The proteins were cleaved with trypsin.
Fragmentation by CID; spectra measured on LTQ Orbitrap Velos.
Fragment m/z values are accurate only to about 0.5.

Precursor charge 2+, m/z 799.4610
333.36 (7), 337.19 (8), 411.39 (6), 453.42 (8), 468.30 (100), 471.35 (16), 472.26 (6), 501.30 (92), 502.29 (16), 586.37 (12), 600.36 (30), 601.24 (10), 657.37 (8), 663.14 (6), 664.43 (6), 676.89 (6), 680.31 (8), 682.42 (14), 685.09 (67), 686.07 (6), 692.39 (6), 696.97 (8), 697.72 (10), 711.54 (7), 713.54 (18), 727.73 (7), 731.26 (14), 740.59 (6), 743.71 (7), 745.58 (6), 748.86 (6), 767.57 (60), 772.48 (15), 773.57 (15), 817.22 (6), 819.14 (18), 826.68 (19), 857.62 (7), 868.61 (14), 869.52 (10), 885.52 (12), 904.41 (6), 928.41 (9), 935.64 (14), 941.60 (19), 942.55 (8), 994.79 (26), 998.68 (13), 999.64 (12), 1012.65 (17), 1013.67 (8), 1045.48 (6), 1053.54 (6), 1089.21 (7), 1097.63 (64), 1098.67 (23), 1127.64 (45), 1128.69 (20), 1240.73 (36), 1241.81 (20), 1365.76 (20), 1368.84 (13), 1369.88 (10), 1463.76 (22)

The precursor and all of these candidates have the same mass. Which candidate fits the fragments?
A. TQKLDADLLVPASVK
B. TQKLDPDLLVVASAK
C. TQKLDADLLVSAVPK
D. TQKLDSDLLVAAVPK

A
Matched b and y ions by option: 20 for A, 8 for B, 18 for C and 9 for D.

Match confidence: confident
Assignments: y3 333.36 | b4-H2O 453.42 | b4 471.35 | b4 13C 472.26 | y5 501.30 | y5 13C 502.29 | b5 586.37 | y6 600.36 | y6 13C 601.24 | b6 657.37 | y13^2 685.09 | y7 713.54 | b7 772.48 | y8 826.68 | b8 885.52 | y9 941.60 | y9 13C 942.55 | b9 998.68 | y10 1012.65 | y10 13C 1013.67 | b10 1097.63 | b10 13C 1098.67 | y11 1127.64 | y11 13C 1128.69 | y12 1240.73 | y12 13C 1241.81 | y13 1368.84 | y13 13C 1369.88